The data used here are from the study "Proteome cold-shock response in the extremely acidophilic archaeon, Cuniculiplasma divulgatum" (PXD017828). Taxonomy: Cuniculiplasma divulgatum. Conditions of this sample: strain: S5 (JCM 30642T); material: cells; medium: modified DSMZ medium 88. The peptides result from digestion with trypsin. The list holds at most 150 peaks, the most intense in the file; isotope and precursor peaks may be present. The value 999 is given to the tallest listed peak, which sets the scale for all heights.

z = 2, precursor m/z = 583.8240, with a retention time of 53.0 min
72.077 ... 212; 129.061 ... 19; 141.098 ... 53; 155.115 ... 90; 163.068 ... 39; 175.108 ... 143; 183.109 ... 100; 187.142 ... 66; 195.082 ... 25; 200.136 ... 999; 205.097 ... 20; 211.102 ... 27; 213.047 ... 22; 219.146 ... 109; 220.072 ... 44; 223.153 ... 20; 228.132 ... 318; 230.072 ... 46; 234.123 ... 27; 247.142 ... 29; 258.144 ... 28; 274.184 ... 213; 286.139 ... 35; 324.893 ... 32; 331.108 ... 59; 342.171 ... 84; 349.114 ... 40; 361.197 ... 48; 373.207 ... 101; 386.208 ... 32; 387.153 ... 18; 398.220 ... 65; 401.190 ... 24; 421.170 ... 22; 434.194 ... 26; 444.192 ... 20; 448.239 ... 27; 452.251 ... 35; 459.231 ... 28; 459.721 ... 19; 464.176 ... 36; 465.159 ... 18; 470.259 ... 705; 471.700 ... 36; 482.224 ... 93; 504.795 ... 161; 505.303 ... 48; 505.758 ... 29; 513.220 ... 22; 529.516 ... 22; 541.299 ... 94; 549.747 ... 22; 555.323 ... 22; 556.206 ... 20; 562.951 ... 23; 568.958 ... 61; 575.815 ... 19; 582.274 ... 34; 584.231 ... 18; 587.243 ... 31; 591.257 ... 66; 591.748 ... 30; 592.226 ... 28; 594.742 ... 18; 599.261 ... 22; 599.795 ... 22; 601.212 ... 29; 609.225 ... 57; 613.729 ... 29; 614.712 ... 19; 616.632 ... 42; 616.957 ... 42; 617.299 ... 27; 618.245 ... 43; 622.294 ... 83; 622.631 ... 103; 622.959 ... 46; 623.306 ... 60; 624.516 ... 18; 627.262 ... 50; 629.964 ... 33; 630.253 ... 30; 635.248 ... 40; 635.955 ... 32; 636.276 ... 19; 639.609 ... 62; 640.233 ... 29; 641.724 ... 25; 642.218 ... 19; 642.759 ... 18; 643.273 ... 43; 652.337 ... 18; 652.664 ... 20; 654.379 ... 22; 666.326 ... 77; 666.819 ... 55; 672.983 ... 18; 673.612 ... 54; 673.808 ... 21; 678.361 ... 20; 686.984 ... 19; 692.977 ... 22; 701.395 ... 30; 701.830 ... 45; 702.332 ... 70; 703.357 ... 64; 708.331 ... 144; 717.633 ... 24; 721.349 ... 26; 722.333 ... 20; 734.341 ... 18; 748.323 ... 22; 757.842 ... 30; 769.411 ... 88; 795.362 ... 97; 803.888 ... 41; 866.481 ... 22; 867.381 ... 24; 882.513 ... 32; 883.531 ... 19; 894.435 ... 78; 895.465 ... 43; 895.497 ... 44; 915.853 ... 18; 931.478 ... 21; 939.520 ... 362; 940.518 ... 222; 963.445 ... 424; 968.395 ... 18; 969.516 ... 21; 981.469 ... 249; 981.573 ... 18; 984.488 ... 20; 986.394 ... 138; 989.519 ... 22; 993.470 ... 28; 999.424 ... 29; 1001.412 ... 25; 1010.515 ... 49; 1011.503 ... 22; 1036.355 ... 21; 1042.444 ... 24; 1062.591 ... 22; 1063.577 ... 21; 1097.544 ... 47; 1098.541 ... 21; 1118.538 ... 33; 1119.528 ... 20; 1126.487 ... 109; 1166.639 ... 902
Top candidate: NIGLDIAPPEK
Certainty: 0.99
Modifications: none; Chemical formula: C52H87N13O17; Calculated mass: 1165.6343 Da; Cleavages seen: 6 of 10; Neutral mass: 1165.633 Da; Order taken from the database: N1-I2, G3-L4, P9-K11
Fragment assignments:
200.136,a2+
228.132,b2+
258.144,y2-H2O+
286.139,int(GLD)
373.207,y3+
452.251,y4-H2O+
470.259,y4+
541.299,y5+
654.379,y6+
769.411,y7+
939.520,y9+
940.518,y9+ 13C
1166.639,precursor+